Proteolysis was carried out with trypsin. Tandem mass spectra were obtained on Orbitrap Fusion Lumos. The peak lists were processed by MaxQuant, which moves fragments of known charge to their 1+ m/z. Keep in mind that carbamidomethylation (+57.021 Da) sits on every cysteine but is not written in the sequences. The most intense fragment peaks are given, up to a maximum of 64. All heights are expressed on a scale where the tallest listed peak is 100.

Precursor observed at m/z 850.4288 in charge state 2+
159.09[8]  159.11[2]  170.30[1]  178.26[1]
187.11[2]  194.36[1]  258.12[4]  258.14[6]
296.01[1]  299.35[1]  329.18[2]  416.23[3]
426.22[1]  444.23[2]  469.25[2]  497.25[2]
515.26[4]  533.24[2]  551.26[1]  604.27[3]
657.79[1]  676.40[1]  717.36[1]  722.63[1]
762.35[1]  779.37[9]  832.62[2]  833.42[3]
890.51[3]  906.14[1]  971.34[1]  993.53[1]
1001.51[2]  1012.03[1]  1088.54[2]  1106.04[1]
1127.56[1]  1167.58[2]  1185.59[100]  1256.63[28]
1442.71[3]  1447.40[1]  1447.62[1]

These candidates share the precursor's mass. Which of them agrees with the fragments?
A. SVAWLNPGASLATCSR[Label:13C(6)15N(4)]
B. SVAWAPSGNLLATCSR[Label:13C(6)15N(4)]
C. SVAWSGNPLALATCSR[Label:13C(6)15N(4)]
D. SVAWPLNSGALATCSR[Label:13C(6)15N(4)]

Answer: B

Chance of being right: 99%
Peak assignments: immonium W = 159.09; a2 = 159.11; b2 = 187.11; internal AW = 258.12; b3 = 258.14; a4 = 416.23; b4-18 = 426.22; b4 = 444.23; b5-18 = 497.25; b5 = 515.26; y4 = 533.24; y5 = 604.27; y6 = 717.36; y9 = 1001.51; y10 = 1088.54; y11-18 = 1167.58; y11 = 1185.59; y12 = 1256.63; y13 = 1442.71